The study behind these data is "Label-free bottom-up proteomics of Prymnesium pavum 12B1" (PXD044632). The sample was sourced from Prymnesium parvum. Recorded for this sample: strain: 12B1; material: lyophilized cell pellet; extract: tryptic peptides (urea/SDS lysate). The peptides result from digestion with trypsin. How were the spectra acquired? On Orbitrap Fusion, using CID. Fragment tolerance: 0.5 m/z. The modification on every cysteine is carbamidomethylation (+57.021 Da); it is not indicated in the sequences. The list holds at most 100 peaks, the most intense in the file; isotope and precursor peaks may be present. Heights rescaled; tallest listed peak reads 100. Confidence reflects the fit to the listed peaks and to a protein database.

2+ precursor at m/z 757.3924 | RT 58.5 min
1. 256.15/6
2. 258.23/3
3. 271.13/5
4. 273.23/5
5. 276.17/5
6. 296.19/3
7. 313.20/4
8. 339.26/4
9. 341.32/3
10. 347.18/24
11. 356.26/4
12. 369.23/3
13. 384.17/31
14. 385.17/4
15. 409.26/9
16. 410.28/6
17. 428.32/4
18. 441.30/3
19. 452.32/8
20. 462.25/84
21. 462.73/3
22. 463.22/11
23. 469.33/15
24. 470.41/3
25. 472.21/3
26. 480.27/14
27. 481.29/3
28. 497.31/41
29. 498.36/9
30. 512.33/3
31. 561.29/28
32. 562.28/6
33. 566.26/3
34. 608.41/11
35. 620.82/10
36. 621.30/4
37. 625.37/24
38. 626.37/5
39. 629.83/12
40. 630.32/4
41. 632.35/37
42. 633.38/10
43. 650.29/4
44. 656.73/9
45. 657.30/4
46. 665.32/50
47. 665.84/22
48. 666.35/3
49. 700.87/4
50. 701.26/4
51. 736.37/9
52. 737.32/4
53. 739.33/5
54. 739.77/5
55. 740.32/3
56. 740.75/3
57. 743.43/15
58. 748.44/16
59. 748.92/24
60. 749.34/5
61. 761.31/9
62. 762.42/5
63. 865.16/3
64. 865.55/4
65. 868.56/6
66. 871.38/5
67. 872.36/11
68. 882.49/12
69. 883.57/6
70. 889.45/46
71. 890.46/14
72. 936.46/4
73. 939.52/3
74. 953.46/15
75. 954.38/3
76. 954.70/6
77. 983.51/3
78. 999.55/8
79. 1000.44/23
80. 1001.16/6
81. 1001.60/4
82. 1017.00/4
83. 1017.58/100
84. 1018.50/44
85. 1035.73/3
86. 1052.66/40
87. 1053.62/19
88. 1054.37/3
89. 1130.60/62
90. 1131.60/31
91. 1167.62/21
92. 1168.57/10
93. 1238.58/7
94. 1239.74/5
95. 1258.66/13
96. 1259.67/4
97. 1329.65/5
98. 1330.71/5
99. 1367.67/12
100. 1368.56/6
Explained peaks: y2 +EK (276.17) | y3 +A (347.18) | y4 +D (462.25) | y5 +V (561.29) | y6 +A (632.35) | y7 +E (761.31) | y8 +Q (889.45) | y9 +Q (1017.58) | y10 +I (1130.60) | y11 +Q (1258.66) | y11^2 (629.83) | y12 +A (1329.65) | y12^2 (665.32) | y13^2 +A (700.87) | b3 +LAA (256.15) | b4 +Q (384.17) | b5 +I (497.31) | b6 +Q (625.37) | b8 +QE (882.49) | b9 +A (953.46) | b10 +V (1052.66) | b11 +D (1167.62) | b12 +A (1238.58) | b13 +E (1367.67) | y2-H2O (258.23) | y7-H2O (743.43) | y8-H2O (871.38) | y8-NH3 (872.36) | y9-H2O (999.55) | y9-NH3 (1000.44) | y11-H2O^2 (620.82) | b5-NH3 (480.27) | b6-NH3 (608.41) | b7-NH3 (736.37) | b8-NH3 (865.55) | b9-NH3 (936.46) | a4 (356.26) | a5 (469.33) | prec-H2O^2 (748.44) | b4 M+1 (385.17) | b5-NH3 M+1 (481.29) | b5 M+1 (498.36) | y5 M+1 (562.28) | b6 M+1 (626.37) | y6 M+1 (633.38) | b7-NH3 M+1 (737.32) | y7 M+1 (762.42) | b8 M+1 (883.57) | y8 M+1 (890.46) | b9 M+1 (954.38) | y9 M+1 (1018.50) | b10 M+1 (1053.62) | y10 M+1 (1131.60) | b11 M+1 (1168.57) | b12 M+1 (1239.74) | y11 M+1 (1259.67) | y12 M+1 (1330.71) | b13 M+1 (1368.56)
Interpretation: LAAQIQQEAVDAEK (confidence 99%)
Modifications: none | Formula: C64H108N18O24 | Calculated mass: 1512.7784 Da | Precursor error: -5.4 ppm | Intensity explained: 82% | Cleavages seen: 13 of 13 | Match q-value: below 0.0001 | Source protein: Uncharacterized protein (AB1Y20_007492, A0AB34IVK8) | Taxon: Prymnesium parvum